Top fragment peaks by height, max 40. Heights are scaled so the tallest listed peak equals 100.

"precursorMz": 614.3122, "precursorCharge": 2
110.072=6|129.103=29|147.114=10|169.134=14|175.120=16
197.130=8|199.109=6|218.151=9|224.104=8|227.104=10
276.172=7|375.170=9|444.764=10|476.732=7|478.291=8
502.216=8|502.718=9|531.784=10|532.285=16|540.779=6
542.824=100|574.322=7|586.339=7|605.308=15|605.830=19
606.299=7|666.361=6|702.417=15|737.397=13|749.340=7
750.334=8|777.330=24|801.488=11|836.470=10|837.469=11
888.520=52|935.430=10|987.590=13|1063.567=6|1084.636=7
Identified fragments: 175.120 = y1 | 605.308 = precursor-H2O++ | 935.430 = y7-NH3 | 750.334 = b6 | 478.291 = y3 | 476.732 = y7++ | 276.172 = b2 | 540.779 = y8++
Best hit: FKTEEDFRR, 0.90
Elemental formula: C54H82N16O17; Calculated monoisotopic mass: 1226.6044 Da; Error: +4.4 ppm; Backbone bonds with an ion: 4 of 8; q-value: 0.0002; Observed mass: 1226.610 Da; Stretches of unproven order: T3-D6, F7-R8
Another precursor seems to contribute: GSPVSVKENIAK, charge 2, m/z 614.85; its peaks: 147.114 = y1 | 218.151 = y2 | 574.322 = y5 | 702.417 = y6 | 801.488 = y7 | 888.520 = y8 | 987.590 = y9 | 1084.636 = y10

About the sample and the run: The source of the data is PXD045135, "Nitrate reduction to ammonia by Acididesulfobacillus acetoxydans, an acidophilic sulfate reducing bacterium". The biological material was derived from Acididesulfobacillus acetoxydans. Sample conditions: strain: DSM 29876; material: cells; medium: anoxic basal medium with glycerol and yeast extract; time: mid-exponential phase; treatment: sulfate as electron acceptor (20 mM sulfate). Peptides were generated by digestion with trypsin. Spectra were acquired by HCD fragmentation; the instrument was Orbitrap Exploris 480.